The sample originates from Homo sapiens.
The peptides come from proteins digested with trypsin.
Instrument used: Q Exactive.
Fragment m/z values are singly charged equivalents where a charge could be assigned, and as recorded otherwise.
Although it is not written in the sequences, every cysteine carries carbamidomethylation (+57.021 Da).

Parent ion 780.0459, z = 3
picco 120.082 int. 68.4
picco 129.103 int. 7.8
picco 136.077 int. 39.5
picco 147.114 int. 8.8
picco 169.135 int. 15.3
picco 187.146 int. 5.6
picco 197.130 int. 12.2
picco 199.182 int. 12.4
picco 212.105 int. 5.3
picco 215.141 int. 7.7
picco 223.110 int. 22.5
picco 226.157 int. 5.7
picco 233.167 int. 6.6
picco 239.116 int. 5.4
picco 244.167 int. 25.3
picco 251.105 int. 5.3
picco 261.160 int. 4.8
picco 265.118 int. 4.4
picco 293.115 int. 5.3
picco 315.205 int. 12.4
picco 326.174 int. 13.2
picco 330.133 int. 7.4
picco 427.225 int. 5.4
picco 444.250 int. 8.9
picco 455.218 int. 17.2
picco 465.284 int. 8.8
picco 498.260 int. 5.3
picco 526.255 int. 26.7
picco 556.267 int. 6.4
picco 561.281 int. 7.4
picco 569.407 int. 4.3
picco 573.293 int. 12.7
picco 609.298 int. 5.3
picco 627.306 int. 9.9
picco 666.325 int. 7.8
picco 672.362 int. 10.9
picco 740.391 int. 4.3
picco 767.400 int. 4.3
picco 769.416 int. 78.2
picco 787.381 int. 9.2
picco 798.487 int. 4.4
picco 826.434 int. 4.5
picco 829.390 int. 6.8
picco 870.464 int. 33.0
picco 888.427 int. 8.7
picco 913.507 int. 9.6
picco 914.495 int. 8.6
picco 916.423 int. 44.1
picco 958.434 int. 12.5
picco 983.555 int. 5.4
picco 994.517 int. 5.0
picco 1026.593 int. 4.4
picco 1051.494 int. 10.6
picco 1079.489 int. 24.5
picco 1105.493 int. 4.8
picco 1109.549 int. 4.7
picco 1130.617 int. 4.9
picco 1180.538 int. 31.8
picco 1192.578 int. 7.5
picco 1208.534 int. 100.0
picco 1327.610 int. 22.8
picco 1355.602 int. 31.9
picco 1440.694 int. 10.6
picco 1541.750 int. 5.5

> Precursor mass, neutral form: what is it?
Multiplying (m/z − 1.00728) by 3 gives a neutral mass of 2337.116 Da.

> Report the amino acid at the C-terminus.
K, lysine.

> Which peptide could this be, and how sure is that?
SYGPRPEEYEFLTPVEEAPK - 99%

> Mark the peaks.
b10 1208.534; y7 769.416; immonium F 120.082; b8 916.423; immonium Y 136.077; y8 870.464; b11 1355.602; a10 1180.538; internal PVEEA 526.255; y2 244.167; b9 1079.489; a11 1327.610; a2 223.110; internal PVEE 455.218; internal PV-CO 169.135; internal PVE 326.174; y5 573.293; y3 315.205; internal PV 197.130; y6 672.362; a9 1051.494; b7 787.381; y4 444.250; y1 147.114; a8 888.427; y1-H2O 129.103; internal LT 215.141; b5 561.281; internal EEA 330.133; internal FL-CO 233.167; y5-NH3 556.267; y2-H2O 226.157; internal LT-CO 187.146; y9 983.555; y4-NH3 427.225; b2 251.105; internal EY 293.115; y10 1130.617; internal FL 261.160; internal EY-CO 265.118

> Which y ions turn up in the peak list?
y1, y2, y3, y4, y5, y6, y7, y8, y9 and y10.

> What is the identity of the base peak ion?
m/z 1208.534, ion b10, the first 10 residues (SYGPRPEEYE), charge 1+.

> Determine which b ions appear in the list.
b2, b5, b7, b8, b9, b10 and b11.

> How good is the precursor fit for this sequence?
The calculated m/z equals 780.0461; accordingly, the error equals -0.3 ppm.